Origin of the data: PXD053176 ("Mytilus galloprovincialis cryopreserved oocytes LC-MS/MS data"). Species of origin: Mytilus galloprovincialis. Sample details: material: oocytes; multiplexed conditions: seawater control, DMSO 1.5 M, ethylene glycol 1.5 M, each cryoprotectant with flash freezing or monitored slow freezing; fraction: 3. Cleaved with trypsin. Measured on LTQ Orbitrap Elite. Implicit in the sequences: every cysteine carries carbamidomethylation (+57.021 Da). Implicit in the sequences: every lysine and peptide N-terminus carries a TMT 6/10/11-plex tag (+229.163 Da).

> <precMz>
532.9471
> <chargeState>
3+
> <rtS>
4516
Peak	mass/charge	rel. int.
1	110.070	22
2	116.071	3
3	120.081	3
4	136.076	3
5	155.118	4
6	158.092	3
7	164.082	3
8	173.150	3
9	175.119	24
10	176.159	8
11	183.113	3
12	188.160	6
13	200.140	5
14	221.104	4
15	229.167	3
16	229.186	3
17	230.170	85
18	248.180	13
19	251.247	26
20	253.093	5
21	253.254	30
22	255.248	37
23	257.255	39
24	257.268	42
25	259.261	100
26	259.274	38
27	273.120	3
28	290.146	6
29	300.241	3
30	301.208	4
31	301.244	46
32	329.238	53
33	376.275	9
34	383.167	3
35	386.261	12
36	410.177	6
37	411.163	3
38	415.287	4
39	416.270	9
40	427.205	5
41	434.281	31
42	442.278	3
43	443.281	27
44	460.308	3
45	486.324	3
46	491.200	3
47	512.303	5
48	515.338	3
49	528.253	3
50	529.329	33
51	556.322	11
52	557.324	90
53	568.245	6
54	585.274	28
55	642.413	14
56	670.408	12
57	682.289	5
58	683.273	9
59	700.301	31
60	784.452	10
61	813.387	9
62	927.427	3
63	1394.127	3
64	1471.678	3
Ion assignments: 175.119 -> y1; 290.146 -> y2; 427.205 -> y3; 528.253 -> y4; 585.274 -> y5; 700.301 -> y6; 813.387 -> y7; 927.427 -> y8; 329.238 -> b1; 386.261 -> b2; 443.281 -> b3; 557.324 -> b4; 670.408 -> b5; 784.452 -> b6; 158.092 -> y1-NH3; 273.120 -> y2-NH3; 410.177 -> y3-NH3; 568.245 -> y5-NH3; 682.289 -> y6-H2O; 683.273 -> y6-NH3; 301.244 -> a1; 415.287 -> a3; 529.329 -> a4; 642.413 -> a5; 253.093 -> int. HD; 411.163 -> int. N(deam)GTH; 110.070 -> immonium H; 230.170 -> cleaved tag
Leading candidate: VGGNINLN(deam)GTHDR
Confidence: almost certain
Mods: deamidation on N8
Elemental formula: C63[13C]4H110N21[15N]O23
Calculated monoisotopic mass: 1595.8219 Da
Backbone bonds with an ion: 12 of 12
Source protein: small monomeric GTPase (MGAL_10B040381, A0A8B6H9Y1)
Protein's organism: Mytilus galloprovincialis
Neutral mass: 1595.819 Da
Order not fixed by the main ion series: none